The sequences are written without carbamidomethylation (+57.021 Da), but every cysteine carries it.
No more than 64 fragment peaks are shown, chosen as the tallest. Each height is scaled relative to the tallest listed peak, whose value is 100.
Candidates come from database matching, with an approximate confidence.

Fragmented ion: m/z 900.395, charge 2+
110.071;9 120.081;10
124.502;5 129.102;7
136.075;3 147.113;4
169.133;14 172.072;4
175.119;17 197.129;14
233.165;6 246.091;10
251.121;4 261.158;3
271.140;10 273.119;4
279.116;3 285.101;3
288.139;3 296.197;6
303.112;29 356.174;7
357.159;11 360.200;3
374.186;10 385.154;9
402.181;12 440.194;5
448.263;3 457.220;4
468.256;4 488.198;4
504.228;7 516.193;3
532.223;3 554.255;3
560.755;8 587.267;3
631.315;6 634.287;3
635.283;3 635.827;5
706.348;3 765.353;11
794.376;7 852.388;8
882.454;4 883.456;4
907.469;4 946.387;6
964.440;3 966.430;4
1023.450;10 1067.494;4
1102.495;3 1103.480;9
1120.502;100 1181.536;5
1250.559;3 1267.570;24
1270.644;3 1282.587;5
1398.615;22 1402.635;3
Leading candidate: MNGVMFPGNSPNYTDR 0.99
Chemical formula: C76H114N22O25S2
Share of listed intensity explained: 64%
Bond coverage: 11 of 15
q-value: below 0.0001
Species: Mus musculus
Precursor neutral mass: 1798.775 Da
Residues the ladder does not order: M1-N2, P11-N12, Y13-D15
Peaks accounted for:
Imm-F: 120.081
Imm-Y: 136.075
int(NG): 172.072
y1: 175.119
b2: 246.091
int(MF-CO): 251.121
int(NGV): 271.140
y2-NH3: 273.119
int(MF): 279.116
b3-H2O: 285.101
int(GVM): 288.139
b3: 303.112
a4: 374.186
b4-NH3: 385.154
b4: 402.181
b5-NH3: 516.193
y4: 554.255
y10++: 560.755
y11++: 634.287
y6: 765.353
y7: 852.388
y8: 966.430
y9: 1023.450
y10-H2O: 1102.495
y10-NH3: 1103.480
y10: 1120.502
y11: 1267.570
y12: 1398.615

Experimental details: Sample species: Mus musculus. The peptides result from digestion with trypsin. The spectra come from Orbitrap Exploris 480, and fragmentation was by HCD.